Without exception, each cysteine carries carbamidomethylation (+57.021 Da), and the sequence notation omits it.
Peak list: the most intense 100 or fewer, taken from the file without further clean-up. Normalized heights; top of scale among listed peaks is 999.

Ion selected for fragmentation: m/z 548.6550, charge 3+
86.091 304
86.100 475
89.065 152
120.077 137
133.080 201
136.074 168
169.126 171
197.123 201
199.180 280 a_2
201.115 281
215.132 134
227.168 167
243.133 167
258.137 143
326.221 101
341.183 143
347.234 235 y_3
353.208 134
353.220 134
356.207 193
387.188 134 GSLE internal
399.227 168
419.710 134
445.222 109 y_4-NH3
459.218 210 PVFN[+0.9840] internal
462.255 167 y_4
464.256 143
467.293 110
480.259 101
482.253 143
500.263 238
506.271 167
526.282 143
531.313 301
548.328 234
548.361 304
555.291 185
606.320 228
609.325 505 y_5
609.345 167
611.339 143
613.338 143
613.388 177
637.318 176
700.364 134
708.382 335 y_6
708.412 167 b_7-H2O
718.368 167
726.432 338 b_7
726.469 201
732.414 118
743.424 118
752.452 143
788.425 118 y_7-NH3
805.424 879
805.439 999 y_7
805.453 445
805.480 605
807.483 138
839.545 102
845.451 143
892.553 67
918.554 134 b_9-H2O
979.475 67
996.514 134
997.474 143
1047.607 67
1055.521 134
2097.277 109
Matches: {"LIIGSLEIPVFN[+0.9840]SIK": "80%"}
Measured neutral mass: 1642.943 Da

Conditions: Conditions of this sample: organism: Helicobacter pylori. Peptides were generated by digestion with trypsin.